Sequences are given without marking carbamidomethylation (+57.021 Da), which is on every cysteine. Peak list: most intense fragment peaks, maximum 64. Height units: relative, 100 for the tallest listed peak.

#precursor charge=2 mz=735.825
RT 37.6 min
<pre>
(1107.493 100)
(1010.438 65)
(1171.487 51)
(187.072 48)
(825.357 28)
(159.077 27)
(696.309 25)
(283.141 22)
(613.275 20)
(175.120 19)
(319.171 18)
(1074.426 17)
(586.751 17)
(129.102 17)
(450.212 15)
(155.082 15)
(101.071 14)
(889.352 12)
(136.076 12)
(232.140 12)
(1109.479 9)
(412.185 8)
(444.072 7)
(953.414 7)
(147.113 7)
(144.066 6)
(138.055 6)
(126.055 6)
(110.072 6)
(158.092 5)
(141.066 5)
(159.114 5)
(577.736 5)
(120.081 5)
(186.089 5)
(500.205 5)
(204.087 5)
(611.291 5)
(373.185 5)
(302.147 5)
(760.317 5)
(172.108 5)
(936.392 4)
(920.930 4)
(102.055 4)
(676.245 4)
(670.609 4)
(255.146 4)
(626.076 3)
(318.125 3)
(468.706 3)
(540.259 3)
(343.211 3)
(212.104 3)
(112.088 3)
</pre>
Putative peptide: GELPGQEM(ox)YMSGR
P(correct): 99%
Close rivals: n/a
PTMs: oxidation on M8
Chemical formula: C60H95N17O22S2
Matched intensity: 76%
Precursor neutral mass: 1469.635 Da
Order taken from the database: G1-E2, G5-Q6
Fragment assignments:
<pre>
(1107.493 100) (y10-CH4SO)
(1010.438 65) (y9-CH4SO)
(1171.487 51) (y10)
(187.072 48) (b2)
(825.357 28) (y7-CH4SO)
(159.077 27) (a2)
(696.309 25) (y6-CH4SO)
(283.141 22) (int PGQ)
(613.275 20) (y5)
(175.120 19) (y1)
(319.171 18) (y3)
(1074.426 17) (y9)
(586.751 17) (?)
(129.102 17) (?)
(450.212 15) (y4)
(155.082 15) (?)
(101.071 14) (immonium Q)
(889.352 12) (y7)
(136.076 12) (immonium Y)
(232.140 12) (y2)
(1109.479 9) (?)
(412.185 8) (int PGQE)
(444.072 7) (?)
(953.414 7) (y8-CH4SO)
(147.113 7) (?)
(144.066 6) (?)
(138.055 6) (?)
(126.055 6) (?)
(110.072 6) (?)
(158.092 5) (y1-NH3)
(141.066 5) (?)
(159.114 5) (?)
(577.736 5) (y10-NH3 2+)
(120.081 5) (?)
(186.089 5) (?)
(500.205 5) (y8-H2O 2+)
(204.087 5) (?)
(611.291 5) (?)
(373.185 5) (?)
(302.147 5) (y3-NH3)
(760.317 5) (y6)
(172.108 5) (?)
(936.392 4) (?)
(920.930 4) (?)
(102.055 4) (immonium E)
(676.245 4) (?)
(670.609 4) (?)
(255.146 4) (?)
(626.076 3) (?)
(318.125 3) (?)
(468.706 3) (?)
(540.259 3) (?)
(343.211 3) (?)
(212.104 3) (?)
(112.088 3) (immonium R-NH3)
</pre>

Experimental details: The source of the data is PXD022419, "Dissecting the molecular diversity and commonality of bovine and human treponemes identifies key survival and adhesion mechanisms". Sample conditions: material: cell pellet. Proteolytic enzyme: trypsin. Source instrument: Q Exactive.